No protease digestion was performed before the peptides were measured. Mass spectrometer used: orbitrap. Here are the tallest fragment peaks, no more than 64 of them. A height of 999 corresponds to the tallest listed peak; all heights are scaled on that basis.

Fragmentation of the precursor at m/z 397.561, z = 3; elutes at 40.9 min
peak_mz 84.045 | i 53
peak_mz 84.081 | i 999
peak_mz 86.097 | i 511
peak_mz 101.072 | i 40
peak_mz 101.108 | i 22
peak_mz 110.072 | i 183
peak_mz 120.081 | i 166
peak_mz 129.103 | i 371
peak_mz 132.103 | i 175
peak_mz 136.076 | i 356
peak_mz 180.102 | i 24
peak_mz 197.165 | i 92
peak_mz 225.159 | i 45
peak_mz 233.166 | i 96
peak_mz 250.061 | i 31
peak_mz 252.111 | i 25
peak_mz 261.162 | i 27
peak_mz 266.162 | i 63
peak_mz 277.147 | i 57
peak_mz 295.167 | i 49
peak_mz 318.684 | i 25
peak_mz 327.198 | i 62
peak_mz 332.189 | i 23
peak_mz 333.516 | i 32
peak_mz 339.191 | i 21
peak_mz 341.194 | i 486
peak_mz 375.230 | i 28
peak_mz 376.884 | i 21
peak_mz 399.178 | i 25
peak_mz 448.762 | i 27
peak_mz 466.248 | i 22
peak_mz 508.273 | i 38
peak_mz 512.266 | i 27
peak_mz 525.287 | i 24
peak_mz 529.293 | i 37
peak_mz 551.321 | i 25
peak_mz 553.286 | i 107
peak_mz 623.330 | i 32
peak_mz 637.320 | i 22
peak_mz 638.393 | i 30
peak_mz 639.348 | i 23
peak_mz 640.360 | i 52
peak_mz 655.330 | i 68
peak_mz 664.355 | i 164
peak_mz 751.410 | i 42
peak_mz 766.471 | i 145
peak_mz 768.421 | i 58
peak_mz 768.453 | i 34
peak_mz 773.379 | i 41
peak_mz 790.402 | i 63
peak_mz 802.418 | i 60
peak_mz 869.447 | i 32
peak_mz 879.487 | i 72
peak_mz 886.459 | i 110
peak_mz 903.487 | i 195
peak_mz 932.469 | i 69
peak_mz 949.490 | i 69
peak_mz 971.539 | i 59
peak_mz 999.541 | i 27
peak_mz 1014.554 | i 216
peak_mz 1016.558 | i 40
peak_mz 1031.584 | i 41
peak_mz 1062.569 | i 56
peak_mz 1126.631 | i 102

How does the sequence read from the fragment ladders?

The 3+ precursor at m/z 397.561 corresponds to a neutral mass of 1189.661 Da.

y ladder from the C-terminus, baseline water + proton = 19.018:
y1 132.103: +113.085 = L/I
y2 295.167: +163.064 = Y
y4 551.321: +256.154 = a gap, perhaps K + Q
y6 802.418: +251.097 = a gap, perhaps H + N
y7 949.490: +147.072 = F
y8 1062.569: +113.079 = L/I
Between the last y ion and the whole peptide (MH+): 128.10 = K

b series, read from the N-terminus, starting from a proton (1.007):
b ion 640.360: +639.353 = an open gap
b ion 768.453: +128.093 = K
Spacing between the final b ion and MH+ minus water: 404.20 = an open gap

From b 768.453, y 295.167 and the neutral mass: 128.06 = Q

Together the steps give KLF[251.097]KQYL, with each open stretch written as its mass. Mass does not tell L from I, so L stands for either.

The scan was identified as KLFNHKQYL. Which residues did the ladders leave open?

The gap of 251.097 is NH, calculated 251.102.
Calculated mass 1189.661 Da; observed 1189.661 Da.

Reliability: almost certain
Peak assignments: 132.103 is y1, 295.167 is y2, 551.321 is y4, 802.418 is y6, 949.490 is y7, 1062.569 is y8, 640.360 is b5, 768.453 is b6, 448.762 is b7 2+, 932.469 is y7-NH3, 225.159 is b2-NH3, 623.330 is b5-NH3, 879.487 is b7-NH3, 101.108 is a1, 399.178 is int(FNH), 512.266 is int(LFNH), 84.045 is imm Q-NH3, 84.081 is imm K-NH3, 86.097 is imm L/I, 101.072 is imm Q, 110.072 is imm H, 120.081 is imm F, 136.076 is imm Y